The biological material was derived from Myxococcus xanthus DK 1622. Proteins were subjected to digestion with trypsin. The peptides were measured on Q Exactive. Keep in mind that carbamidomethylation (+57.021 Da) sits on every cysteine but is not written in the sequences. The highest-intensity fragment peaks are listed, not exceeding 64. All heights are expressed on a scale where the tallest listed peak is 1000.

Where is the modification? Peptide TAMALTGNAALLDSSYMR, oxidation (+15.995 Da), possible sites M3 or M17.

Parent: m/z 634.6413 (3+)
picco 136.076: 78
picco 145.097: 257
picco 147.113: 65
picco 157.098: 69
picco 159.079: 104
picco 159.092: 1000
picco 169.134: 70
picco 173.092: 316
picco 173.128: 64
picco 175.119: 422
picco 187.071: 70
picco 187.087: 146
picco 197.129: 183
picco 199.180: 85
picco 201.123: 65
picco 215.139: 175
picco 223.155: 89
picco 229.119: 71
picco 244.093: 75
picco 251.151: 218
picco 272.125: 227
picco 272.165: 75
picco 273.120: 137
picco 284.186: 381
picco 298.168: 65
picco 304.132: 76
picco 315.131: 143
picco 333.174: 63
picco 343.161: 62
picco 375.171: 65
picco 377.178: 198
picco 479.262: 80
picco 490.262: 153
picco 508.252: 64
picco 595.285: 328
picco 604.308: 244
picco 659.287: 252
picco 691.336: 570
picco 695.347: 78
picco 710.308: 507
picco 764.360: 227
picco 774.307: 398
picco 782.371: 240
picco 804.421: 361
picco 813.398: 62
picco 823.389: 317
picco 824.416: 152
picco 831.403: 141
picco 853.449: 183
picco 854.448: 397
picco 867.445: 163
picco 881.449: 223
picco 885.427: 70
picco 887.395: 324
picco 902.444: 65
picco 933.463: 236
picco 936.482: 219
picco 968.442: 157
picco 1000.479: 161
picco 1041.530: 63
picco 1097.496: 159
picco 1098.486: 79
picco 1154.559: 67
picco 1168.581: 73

The modification lies on M17, hence TAMALTGNAALLDSSYM(+15.99)R. Judged by y_5 at 659.287, y_6 at 774.307 and y_7 at 887.395, the fit is to M17 and not to M3.

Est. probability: 0.99
What each peak is:
- 175.119: y_1
- 659.287: y_5
- 774.307: y_6
- 887.395: y_7
- 1000.479: y_8
- 173.092: b_2
- 304.132: b_3
- 375.171: b_4
- 831.403: b_9
- 902.444: b_10
- 508.252: y_4-64
- 595.285: y_5-64
- 710.308: y_6-64
- 936.482: y_8-64
- 813.398: b_9-18
- 145.097: a_2
- 273.120: internal TGN
- 136.076: immonium Y
Likely co-fragmented peptide: HLLDESSWELSNISDR (3+, m/z 634.31): b_2 251.151, y_3 377.178, b_4 479.262, y_4 490.262, y_5 604.308, y_6 691.336, b_7 782.371, y_7 804.421, y_8 933.463, b_9 1097.496